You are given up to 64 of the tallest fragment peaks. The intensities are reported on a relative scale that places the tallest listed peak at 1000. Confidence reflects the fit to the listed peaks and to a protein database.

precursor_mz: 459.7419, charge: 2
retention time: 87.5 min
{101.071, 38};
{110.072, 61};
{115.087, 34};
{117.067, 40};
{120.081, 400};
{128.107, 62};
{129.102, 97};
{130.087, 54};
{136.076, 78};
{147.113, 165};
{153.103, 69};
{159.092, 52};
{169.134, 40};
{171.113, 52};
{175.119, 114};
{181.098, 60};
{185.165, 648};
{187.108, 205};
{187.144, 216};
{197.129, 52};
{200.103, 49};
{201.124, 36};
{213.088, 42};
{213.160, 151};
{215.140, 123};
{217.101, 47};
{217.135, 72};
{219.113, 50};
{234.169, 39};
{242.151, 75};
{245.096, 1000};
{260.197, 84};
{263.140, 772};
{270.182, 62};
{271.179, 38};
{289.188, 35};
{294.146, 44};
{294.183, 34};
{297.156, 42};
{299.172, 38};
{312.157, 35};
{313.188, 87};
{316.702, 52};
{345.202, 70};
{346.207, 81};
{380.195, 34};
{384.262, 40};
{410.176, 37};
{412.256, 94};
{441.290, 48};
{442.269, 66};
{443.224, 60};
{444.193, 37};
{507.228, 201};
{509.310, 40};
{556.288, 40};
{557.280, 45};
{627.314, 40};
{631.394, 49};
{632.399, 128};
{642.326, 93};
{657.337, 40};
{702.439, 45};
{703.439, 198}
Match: VLGAAPM(+15.99)PF (99%)
Modified residues: oxidation on M7
Formula: C43H67N9O11S
Intensity explained: 40%
Bonds covered: 5 of 8
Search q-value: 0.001
Identified fragments:
m/z 263.140: y2
m/z 410.176: y3
m/z 507.228: y4
m/z 213.160: b2
m/z 270.182: b3
m/z 412.256: b5
m/z 509.310: b6
m/z 642.326: y7-CH4SO
m/z 185.165: a2
m/z 384.262: a5
m/z 200.103: int. GAA
m/z 242.151: int. LGA
m/z 297.156: int. GAAP
m/z 313.188: int. LGAA
m/z 120.081: immonium F

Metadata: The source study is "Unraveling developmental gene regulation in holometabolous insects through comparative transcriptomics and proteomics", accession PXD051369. Organism: Bombyx mori. Protease for the digest: trypsin. Spectra were recorded on Orbitrap Exploris 480 using HCD fragmentation.